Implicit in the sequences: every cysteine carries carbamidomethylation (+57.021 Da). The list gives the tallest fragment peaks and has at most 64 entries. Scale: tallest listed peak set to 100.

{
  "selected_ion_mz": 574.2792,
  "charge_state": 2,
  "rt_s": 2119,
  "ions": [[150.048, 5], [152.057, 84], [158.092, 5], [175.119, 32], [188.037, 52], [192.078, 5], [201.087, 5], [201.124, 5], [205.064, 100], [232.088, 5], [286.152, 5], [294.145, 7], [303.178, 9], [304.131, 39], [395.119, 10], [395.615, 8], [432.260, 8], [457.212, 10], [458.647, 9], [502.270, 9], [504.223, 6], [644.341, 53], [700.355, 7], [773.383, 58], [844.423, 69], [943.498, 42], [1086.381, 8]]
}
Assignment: GM(+15.99)VAEAAAQGAR
Confidence: high
Other contenders: none close
Calculated mass: 1146.5452 Da
Precursor error: -1.1 ppm
Bonds covered: 7 of 11
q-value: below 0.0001
From protein: Hydrolase, carbon-nitrogen family (SPO0069, Q5LWM4)
Location: 23-34
Taxon: Ruegeria pomeroyi
Fragment annotation: 175.119 is y1; 303.178 is y3; 502.270 is y5; 644.341 is y7; 773.383 is y8; 844.423 is y9; 943.498 is y10; 205.064 is b2; 304.131 is b3; 158.092 is y1-NH3; 286.152 is y3-NH3; 201.087 is int. AE

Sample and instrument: The study's record names Alteromonas macleodii and Ruegeria pomeroyi DSS-3. The sample: strain: DSS-3; material: cells; medium: glucose + acetate. The sample was digested using trypsin. MS instrument: Orbitrap Fusion.